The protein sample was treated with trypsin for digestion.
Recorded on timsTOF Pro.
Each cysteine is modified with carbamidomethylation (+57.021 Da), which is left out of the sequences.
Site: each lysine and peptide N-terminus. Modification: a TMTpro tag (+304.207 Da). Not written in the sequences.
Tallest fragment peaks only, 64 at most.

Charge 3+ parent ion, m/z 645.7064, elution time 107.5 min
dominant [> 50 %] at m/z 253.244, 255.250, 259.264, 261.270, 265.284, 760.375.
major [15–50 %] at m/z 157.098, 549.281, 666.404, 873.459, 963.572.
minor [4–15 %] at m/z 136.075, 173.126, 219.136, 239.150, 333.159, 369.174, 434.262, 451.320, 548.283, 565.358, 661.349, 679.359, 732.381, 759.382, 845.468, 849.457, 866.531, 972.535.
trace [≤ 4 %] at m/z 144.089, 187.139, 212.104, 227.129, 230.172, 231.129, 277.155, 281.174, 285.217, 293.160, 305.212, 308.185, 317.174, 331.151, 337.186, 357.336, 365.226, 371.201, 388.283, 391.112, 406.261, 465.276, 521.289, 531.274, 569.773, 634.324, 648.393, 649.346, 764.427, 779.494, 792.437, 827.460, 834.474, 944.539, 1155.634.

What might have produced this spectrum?
* EDPNLVPSITNK (near certain)

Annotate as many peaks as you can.
305.212 tag ion
406.261 a1
434.262 b1
451.320 y1
521.289 a2
531.274 b2-H2O
549.281 b2
565.358 y2
648.393 y3-H2O
666.404 y3
732.381 a4
760.375 b4
779.494 y4
845.468 a5
866.531 y5
873.459 b5
963.572 y6
972.535 b6

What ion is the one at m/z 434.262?
The ion b1 accounts for m/z 434.262: the first residue (E), charge 1+.